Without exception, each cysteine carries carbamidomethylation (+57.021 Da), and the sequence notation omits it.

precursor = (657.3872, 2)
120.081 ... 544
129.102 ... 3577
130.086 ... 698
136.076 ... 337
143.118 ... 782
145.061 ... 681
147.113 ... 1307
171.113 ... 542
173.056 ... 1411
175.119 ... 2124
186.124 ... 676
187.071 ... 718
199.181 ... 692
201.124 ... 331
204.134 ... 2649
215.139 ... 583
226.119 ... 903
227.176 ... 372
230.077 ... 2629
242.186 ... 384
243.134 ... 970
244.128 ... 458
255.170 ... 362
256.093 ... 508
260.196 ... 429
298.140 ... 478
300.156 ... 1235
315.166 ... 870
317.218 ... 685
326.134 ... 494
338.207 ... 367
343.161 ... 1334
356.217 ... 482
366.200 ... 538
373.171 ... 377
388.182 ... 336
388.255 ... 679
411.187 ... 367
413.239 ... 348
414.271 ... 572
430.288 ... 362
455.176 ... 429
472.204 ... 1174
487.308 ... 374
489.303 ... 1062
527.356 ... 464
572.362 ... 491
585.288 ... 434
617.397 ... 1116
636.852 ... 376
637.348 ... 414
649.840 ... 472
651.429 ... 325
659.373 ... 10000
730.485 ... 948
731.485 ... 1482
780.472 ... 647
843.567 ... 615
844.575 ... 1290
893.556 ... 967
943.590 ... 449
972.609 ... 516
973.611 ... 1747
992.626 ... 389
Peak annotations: y1-H2O at 129.102, y1-NH3 at 130.086, y1 at 147.113, y2-H2O at 186.124, y2 at 204.134, y3 at 317.218, y4 at 388.255, b7^2 at 413.239, y5 at 489.303, y6 at 617.397, y7 at 730.485, y8 at 843.567, y9 at 972.609
Likeliest peptide: (ac)-EGLELLKTAIGK
Confidence in the match: firm
Modified residues: acetylation on the N-terminus | Molecular formula: C59H104N14O19 | Theoretical neutral mass: 1312.7602 Da | Error: -0.3 ppm | Share of listed intensity explained: 25% | Protein: Alpha-enolase (ENO1, P06733) | Position in protein: 222-233 | Precursor neutral mass: 1312.760 Da

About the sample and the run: The origin of the sample is Homo sapiens. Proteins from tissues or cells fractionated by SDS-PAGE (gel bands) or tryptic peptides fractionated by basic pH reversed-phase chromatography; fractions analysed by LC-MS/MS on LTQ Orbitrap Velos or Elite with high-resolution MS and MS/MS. Conditions of this sample: clinical group: histologically normal; time: adult; material: natural killer cells; extract: basic reversed-phase peptide fractionation; method: basic reversed-phase fractionation, LTQ Orbitrap Elite; fraction: 24. The enzyme used for digestion was trypsin. Precursor fragmentation: HCD.